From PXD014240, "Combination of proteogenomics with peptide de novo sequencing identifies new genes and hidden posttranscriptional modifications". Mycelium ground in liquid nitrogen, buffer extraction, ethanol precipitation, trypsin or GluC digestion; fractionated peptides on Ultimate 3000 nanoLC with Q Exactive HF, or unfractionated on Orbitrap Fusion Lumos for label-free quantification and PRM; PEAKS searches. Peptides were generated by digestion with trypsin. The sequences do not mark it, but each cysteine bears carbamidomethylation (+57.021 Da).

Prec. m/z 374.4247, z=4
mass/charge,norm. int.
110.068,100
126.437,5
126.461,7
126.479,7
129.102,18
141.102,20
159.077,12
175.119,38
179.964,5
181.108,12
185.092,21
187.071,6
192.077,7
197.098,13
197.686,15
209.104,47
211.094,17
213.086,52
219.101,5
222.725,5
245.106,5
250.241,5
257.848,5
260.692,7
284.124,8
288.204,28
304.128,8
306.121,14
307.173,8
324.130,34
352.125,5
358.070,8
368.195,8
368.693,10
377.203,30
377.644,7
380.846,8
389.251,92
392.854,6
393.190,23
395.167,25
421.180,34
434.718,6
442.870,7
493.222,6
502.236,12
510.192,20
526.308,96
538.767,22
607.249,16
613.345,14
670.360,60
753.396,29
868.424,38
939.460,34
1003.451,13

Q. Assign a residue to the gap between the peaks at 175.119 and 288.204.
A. The residue mass of leucine or isoleucine (L/I) is 113.084, which matches the gap of 113.085.

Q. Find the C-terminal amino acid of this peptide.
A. Arginine (R).

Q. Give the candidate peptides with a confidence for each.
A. APDAHADM[+15.9949]GSHTIR (confidence 99%)

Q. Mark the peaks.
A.
141.102	a_2
175.119	y_1
284.124	b_3
288.204	y_2
307.173	y_5^2+
324.130	int(DAH)
380.846	y_10^3+
389.251	y_3
395.167	int(DAHA)
442.870	y_12^3+
493.222	y_9-18^2+
502.236	y_9^2+
526.308	y_4
607.249	int(PDAHAD)
613.345	y_5
670.360	y_6
753.396	y_7-64
868.424	y_8-64
939.460	y_9-64
1003.451	y_9

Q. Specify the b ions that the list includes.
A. b3.

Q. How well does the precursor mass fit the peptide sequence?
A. Theory gives m/z 374.4243; the error is then +1.0 ppm.

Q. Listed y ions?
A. y1, y2, y3, y4, y5, y6, y9, y10 and y12.